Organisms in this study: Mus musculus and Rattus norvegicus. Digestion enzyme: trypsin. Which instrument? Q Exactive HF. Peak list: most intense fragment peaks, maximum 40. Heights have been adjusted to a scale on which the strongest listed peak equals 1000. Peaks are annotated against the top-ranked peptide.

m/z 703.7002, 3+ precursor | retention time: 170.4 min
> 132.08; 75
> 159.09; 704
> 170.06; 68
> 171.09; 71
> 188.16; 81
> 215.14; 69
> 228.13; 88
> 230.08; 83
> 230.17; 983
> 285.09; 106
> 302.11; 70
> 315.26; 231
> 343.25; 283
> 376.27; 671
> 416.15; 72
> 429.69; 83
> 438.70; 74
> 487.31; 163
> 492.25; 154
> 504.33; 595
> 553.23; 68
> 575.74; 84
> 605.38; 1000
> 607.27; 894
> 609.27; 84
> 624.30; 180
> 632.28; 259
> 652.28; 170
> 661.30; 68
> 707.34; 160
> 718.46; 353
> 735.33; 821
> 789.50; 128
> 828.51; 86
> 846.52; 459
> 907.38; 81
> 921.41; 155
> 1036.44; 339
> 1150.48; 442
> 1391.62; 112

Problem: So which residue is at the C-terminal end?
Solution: K, lysine.

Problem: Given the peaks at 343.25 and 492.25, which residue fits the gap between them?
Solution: The gap equals 149.00 and corresponds to cysteine (C) with methylthio (MMTS) blocking, which has a residue mass of 149.00.

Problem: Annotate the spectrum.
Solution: 376.27 y1 +K[TMT6plex]; 504.33 y2 +Q; 605.38 y3 +T; 718.46 y4 +L; 789.50 y5 +A; 846.52 y6 +G; 343.25 b1 +[TMT6plex]-I; 492.25 b2 +C[Methylthio]; 607.27 b3 +D; 735.33 b4 +Q; 921.41 b5 +W; 1036.44 b6 +D; 1150.48 b7 +N; 1391.62 b10 +LGA; 487.31 y2-NH3; 828.51 y6-H2O; 315.26 a1; 707.34 a4; 215.14 LT internal; 228.13 NL internal; 230.08 DN internal; 302.11 WD internal; 416.15 WDN internal; 159.09 Imm-W; 230.17 tag ion

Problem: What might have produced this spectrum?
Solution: [TMT6plex]-IC[Methylthio]DQWDNLGALTQK[TMT6plex]
ID confidence: very strong, 99%

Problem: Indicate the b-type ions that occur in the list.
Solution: b1, b2, b3, b4, b5, b6, b7 and b10.